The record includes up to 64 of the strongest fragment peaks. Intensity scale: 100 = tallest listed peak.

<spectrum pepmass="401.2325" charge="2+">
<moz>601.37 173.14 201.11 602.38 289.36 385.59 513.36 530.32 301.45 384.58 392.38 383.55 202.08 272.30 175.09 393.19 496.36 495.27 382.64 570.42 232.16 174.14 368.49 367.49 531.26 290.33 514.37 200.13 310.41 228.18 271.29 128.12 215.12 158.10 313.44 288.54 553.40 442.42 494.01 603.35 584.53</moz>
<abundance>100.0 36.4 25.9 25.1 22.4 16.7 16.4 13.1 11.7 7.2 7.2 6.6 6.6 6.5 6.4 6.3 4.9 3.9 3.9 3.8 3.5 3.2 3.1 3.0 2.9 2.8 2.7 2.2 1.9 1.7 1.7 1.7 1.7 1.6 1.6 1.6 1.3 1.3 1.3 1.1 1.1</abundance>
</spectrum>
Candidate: SIAQLGGR
Conf.: 0.99
Mods: none
Theoretical neutral mass: 800.4505 Da
Cleavages seen: 5 of 7
Protein's organism: Synechocystis sp.
Observed mass: 800.450 Da
Order not shown by the fragments: S1-I2, Q4-L5
Peak assignments: 173.14 is a_2 | 175.09 is y_1 | 201.11 is b_2 | 232.16 is y_2 | 289.36 is y_3 | 301.45 is y_6^2 | 392.38 is prec-18^2 | 495.27 is b_5-18 | 496.36 is b_5-17 | 513.36 is b_5 | 514.37 is b_5 13C | 530.32 is y_5 | 531.26 is y_5 13C | 570.42 is b_6 | 601.37 is y_6 | 602.38 is y_6 13C

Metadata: Sample species: Synechocystis sp. PCC 6803. Protease: trypsin. Measurements were performed with LTQ Orbitrap Velos as the instrument. Fragments were measured at unit resolution, so match them within 0.5 m/z.